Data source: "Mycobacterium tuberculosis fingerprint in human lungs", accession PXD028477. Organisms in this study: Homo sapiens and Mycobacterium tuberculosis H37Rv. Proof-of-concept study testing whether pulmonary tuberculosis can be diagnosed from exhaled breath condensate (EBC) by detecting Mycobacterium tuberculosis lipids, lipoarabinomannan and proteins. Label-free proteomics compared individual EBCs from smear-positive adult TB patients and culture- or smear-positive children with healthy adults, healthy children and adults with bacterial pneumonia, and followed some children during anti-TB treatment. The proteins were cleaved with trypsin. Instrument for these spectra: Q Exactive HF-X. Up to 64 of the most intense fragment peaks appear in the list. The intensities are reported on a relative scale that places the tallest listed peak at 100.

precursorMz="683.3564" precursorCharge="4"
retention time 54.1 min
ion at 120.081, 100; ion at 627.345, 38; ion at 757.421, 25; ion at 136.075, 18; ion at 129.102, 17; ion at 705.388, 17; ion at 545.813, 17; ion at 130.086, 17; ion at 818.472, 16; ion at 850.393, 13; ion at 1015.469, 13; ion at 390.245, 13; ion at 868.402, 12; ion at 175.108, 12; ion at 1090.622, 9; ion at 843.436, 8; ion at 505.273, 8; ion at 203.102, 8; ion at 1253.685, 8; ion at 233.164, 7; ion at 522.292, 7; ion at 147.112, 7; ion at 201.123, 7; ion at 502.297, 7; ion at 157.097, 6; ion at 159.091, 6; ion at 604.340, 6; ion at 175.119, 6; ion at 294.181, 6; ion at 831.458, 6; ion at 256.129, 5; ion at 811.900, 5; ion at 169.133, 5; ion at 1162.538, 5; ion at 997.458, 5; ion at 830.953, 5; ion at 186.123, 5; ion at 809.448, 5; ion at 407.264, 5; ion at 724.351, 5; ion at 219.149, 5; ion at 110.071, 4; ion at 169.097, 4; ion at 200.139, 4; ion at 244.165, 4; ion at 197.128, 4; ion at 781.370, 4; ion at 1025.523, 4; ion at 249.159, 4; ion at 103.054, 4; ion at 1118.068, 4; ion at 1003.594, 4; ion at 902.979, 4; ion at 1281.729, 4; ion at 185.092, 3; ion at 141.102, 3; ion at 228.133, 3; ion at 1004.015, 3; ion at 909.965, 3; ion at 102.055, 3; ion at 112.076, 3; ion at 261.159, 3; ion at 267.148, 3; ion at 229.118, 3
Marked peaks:
175.119  y1 +R
390.245  y3 +KS
505.273  y4 +D
169.097  y4^3
604.340  y5 +V
705.388  y6 +T
818.472  y7 +L
1003.594  y8 +K[Carbamidomethyl]
502.297  y8^2
1090.622  y9 +S
545.813  y9^2
1253.685  y10 +Y
627.345  y10^2
757.421  y12^2 +FL
830.953  y13^2 +F
902.979  y15^2 +GS
1004.015  y17^2 +SD
1118.068  y19^2 +LD
843.436  y22^3 +PPV
203.102  b2 +TT
185.092  b2-H2O
175.108  a2
169.133  int(PV-CO)
197.128  int(PV)
201.123  int(TV)
229.118  int(LD)
233.164  int(FL-CO)
261.159  int(FL)
294.181  int(PPV)
407.264  int(PPVL)
522.292  int(PPVLD)
120.081  imm. F
136.075  imm. Y
831.458  y13^2 iso1
Hits:
* TTPPVLDSDGSFFLYSK[Carbamidomethyl]LTVDKSR 90%
Molecular formula: C123H192N30O40 | Precursor error: +1.9 ppm | Matched intensity: 68% | Backbone bonds with an ion: 15 of 23 | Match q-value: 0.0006 | Measured neutral mass: 2729.396 Da | Residues the ladder does not order: P3-V5, L6-D7, S8-D9, G10-S11, F13-L14, K22-S23